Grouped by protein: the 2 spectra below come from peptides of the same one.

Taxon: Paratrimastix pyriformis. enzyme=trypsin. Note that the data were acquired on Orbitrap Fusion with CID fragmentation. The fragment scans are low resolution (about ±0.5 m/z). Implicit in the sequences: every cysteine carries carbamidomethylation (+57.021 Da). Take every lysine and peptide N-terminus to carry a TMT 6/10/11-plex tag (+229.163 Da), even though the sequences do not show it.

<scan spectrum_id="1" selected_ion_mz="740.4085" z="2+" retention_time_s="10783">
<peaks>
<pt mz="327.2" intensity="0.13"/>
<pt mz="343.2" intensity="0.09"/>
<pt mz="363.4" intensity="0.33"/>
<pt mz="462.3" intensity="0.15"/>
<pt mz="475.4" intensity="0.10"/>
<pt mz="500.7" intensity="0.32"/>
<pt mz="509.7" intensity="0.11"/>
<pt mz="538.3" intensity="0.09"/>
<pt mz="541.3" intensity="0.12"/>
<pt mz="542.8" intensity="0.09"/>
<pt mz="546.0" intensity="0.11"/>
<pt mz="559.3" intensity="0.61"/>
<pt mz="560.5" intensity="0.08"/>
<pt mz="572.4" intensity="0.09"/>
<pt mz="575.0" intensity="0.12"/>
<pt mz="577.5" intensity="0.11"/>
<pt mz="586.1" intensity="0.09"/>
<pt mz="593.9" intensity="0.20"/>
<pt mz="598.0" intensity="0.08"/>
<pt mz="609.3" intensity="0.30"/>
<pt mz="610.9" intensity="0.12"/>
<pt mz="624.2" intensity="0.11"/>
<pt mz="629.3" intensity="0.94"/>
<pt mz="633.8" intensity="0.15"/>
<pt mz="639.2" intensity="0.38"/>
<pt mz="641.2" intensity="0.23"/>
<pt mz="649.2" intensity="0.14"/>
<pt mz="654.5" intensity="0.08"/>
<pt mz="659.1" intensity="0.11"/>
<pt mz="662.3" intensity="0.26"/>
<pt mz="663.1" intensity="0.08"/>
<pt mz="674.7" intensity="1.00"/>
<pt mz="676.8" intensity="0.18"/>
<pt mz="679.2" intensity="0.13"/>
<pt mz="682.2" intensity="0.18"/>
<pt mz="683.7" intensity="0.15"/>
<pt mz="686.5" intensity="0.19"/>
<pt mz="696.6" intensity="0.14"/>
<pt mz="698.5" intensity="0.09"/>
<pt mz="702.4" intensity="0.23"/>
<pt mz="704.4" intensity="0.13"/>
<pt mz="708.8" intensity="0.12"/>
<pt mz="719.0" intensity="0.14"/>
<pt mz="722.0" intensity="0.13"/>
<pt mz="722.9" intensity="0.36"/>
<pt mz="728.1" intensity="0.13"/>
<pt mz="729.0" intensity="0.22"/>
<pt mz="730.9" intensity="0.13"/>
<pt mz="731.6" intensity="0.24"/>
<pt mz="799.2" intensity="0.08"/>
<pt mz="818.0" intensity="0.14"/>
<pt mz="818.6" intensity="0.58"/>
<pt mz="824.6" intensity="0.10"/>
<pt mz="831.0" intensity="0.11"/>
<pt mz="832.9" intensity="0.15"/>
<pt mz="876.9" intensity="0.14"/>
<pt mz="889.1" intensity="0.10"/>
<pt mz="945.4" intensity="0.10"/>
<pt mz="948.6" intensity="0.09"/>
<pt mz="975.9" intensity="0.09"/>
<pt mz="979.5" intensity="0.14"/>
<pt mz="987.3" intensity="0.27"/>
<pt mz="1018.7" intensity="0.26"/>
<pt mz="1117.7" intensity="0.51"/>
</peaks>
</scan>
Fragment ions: 363.4: y_3 +CAL | 462.3: y_4 +V | 662.3: y_6 +SI | 572.4: b_3 +ENV | 818.6: b_5 +FV | 1018.7: b_7 +SI | 1117.7: b_8 +V | 702.4: b_4-NH3 | 731.6: precursor-H2O^2+ | 663.1: y_6 iso1
Top candidate: ENVFVSIVCAL [0.99]

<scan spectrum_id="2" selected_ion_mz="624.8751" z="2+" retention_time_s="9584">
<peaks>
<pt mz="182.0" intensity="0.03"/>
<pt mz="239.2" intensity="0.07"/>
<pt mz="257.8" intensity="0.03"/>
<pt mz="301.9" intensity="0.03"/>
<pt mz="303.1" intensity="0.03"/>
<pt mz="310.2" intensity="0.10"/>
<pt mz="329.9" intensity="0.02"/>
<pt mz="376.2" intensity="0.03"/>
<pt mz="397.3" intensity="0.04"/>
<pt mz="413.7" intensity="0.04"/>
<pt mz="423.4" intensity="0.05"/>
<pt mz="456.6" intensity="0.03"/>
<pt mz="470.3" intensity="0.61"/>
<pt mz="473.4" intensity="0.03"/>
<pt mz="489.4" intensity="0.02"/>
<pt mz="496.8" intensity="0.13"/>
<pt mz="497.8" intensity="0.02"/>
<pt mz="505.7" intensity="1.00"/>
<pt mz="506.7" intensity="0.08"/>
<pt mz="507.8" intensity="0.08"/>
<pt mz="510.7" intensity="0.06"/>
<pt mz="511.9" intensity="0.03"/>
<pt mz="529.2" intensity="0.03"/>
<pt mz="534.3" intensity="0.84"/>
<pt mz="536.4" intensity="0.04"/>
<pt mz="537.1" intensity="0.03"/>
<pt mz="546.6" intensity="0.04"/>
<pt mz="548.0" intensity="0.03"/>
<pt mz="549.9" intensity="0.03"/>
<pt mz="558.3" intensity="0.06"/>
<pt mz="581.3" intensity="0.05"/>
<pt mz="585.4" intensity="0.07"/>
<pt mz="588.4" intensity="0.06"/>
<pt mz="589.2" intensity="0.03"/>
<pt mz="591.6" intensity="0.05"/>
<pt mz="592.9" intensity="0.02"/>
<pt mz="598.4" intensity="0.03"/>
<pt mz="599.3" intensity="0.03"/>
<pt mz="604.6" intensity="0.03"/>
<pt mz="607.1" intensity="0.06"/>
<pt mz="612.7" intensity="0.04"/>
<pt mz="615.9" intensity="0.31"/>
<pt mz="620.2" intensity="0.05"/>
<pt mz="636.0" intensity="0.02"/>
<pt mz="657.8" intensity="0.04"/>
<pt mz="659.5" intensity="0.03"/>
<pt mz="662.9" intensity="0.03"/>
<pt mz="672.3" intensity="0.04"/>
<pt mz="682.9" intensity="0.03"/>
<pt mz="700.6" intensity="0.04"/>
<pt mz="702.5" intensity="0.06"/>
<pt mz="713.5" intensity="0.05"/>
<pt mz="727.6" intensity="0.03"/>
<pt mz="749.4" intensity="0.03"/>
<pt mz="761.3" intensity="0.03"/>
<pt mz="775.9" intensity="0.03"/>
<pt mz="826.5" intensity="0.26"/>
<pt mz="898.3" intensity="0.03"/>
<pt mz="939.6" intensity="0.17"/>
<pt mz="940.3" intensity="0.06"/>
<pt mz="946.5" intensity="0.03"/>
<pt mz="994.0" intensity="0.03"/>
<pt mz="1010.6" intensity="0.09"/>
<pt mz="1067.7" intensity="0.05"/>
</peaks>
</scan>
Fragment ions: 182.0: y_1 +Y | 239.2: y_2 +G | 310.2: y_3 +A | 423.4: y_4 +L | 536.4: y_5 +L | 585.4: b_3 +LLE | 713.5: b_5 +GA | 826.5: b_6 +L | 939.6: b_7 +L | 1010.6: b_8 +A | 1067.7: b_9 +G | 615.9: precursor-H2O^2+
Top candidate: LLEGALLAGY [0.99]

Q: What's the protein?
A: E3 ubiquitin-protein ligase (PAPYR_5673, A0ABQ8UGX6).